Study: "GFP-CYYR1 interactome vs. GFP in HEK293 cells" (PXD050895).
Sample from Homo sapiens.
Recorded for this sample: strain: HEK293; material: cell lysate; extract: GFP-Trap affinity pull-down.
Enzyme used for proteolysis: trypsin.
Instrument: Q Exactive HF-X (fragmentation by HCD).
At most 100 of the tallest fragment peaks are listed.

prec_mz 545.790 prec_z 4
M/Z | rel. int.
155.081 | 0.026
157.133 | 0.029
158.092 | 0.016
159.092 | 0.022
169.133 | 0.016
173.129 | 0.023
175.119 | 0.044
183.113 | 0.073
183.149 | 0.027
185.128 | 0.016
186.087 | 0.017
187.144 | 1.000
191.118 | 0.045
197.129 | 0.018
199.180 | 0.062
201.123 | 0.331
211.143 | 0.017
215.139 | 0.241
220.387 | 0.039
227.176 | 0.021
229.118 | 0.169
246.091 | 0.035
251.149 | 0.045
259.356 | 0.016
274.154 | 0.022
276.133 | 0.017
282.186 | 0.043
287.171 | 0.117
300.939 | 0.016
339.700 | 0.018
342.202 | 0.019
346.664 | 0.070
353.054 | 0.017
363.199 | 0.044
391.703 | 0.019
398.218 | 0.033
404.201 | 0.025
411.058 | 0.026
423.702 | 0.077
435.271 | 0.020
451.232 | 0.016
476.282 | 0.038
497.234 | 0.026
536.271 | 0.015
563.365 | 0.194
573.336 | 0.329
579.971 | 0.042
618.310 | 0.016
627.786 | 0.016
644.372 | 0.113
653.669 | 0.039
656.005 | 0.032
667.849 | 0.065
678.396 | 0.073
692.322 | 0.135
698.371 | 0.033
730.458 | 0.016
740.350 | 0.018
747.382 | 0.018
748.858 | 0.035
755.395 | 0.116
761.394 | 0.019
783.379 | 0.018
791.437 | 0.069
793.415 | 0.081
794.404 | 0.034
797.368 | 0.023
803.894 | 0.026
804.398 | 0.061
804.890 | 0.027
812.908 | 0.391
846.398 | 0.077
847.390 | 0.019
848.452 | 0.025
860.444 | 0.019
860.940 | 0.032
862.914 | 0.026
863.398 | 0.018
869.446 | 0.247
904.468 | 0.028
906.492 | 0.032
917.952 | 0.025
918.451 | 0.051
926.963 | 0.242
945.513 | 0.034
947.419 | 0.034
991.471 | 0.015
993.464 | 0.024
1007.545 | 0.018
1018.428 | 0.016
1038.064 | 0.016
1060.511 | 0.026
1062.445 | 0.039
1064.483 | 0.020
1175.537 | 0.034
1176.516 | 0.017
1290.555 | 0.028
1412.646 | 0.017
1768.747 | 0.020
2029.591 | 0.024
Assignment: TLLDIDNTRMTLDDFRIK (very high)
Elemental formula: C94H158N26O31S
Calculated monoisotopic mass: 2179.1307 Da
Share of listed intensity explained: 58%
Bond coverage: 11 of 17
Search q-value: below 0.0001
Observed mass: 2179.131 Da
Residues whose order the peaks leave open: T1-L2, T8-M10, F15-K18
Assigned peaks: 563.37 y4; 282.19 y4(2+); 678.40 y5; 339.70 y5(2+); 793.42 y6; 906.49 y7; 1007.55 y8; 698.37 y11(2+); 755.40 y12(2+); 812.91 y13(2+); 869.45 y14(2+); 579.97 y14(3+); 926.96 y15(2+); 618.31 y15(3+); 656.01 y16(3+); 215.14 b2; 803.89 y13-H2O(2+); 804.40 y13-NH3(2+); 860.44 y14-H2O(2+); 860.94 y14-NH3(2+); 917.95 y15-H2O(2+); 918.45 y15-NH3(2+); 197.13 b2-H2O; 187.14 a2; 199.18 internal LL-CO; 201.12 internal LD-CO; 227.18 internal LL; 229.12 internal LD; 342.20 internal LLD